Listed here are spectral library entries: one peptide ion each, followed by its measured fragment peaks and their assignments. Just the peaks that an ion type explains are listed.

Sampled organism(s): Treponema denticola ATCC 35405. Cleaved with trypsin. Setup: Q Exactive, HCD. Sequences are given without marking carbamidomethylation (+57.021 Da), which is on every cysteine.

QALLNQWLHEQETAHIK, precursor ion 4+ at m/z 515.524
129.102  100.00 = y1-H2O; 130.086  46.94 = y1-NH3; 147.113  69.75 = y1; 159.092  67.85 = W immonium; 172.108  15.47 = a2;
182.093  44.41 = b2-H2O; 200.103  19.30 = b2; 260.197  36.08 = y2; 295.177  44.34 = b3-H2O; 296.161  13.56 = b3-NH3;
310.151  33.76 = internal TAH; 313.188  32.82 = b3; 397.257  22.32 = y3; 408.266  14.35 = b4-H2O; 423.236  29.08 = internal TAHI;
468.297  15.27 = y4; 546.777  35.62 = y9++; 569.341  18.11 = y5; 955.487  25.04 = y8; 1092.549  15.95 = y9
Certainty: very high

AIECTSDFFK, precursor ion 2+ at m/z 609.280
120.081  20.79 = F immonium; 129.102  16.42 = y1-H2O; 130.086  10.19 = y1-NH3; 133.043  4.32 = C(cam) immonium; 147.113  17.44 = y1;
157.134  100.00 = a2; 185.129  29.98 = b2; 215.139  5.05 = internal IE-CO; 234.091  1.20 = internal CT-CO; 243.134  2.81 = internal IE;
244.075  7.54 = internal CT-H2O; 262.086  4.59 = internal CT; 263.103  2.22 = internal DF; 272.070  9.03 = internal EC-H2O; 276.171  3.19 = y2-H2O;
286.104  4.56 = internal TSD-H2O; 290.080  6.40 = internal EC; 294.182  19.54 = y2; 304.114  6.62 = internal TSD; 350.135  5.73 = internal SDF;
441.250  14.44 = y3; 451.185  3.54 = internal TSDF; 464.145  6.42 = internal CTSD; 556.278  7.14 = y4; 643.310  13.01 = y5;
726.346  1.91 = y6-H2O; 744.357  12.40 = y6; 904.388  8.54 = y7; 1015.419  3.54 = y8-H2O; 1033.422  9.45 = y8
Certainty: very high

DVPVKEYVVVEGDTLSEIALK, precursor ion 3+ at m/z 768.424
129.102  74.27 = y1-H2O; 130.086  30.91 = y1-NH3; 136.076  66.46 = Y immonium; 147.113  59.96 = y1; 169.133  16.66 = internal VP-CO;
171.149  15.50 = internal VV-CO; 183.114  6.26 = internal LS-H2O; 185.128  15.55 = internal IA; 187.108  100.00 = a2; 187.144  14.07 = internal TL-CO;
197.129  26.15 = internal VP; 199.144  15.05 = internal VV; 201.123  30.71 = internal LS; 215.103  23.14 = b2; 215.139  20.57 = internal TL;
217.082  13.01 = internal DT; 229.119  25.83 = internal VE; 243.134  8.59 = internal EI; 258.145  6.23 = internal KE; 260.197  26.07 = y2;
284.161  6.56 = a3; 298.212  6.17 = internal VVV; 312.154  18.75 = b3; 325.224  15.27 = internal PVK; 330.167  20.04 = internal DTL;
331.234  32.40 = y3; 401.203  18.37 = internal SEIA; 444.320  26.73 = y4; 454.265  14.94 = internal PVKE; 520.279  8.48 = internal VKEY;
573.362  8.26 = y5; 617.331  18.23 = internal PVKEY; 660.394  49.68 = y6; 668.355  17.00 = b6; 716.401  79.05 = internal PVKEYV;
773.478  19.35 = y7; 831.423  21.31 = b7; 874.522  17.48 = y8; 930.493  42.75 = b8; 1029.568  25.17 = b9;
1046.573  35.64 = y10; 1157.601  15.09 = y11-H2O; 1175.612  29.35 = y11; 1274.685  13.88 = y12
Certainty: high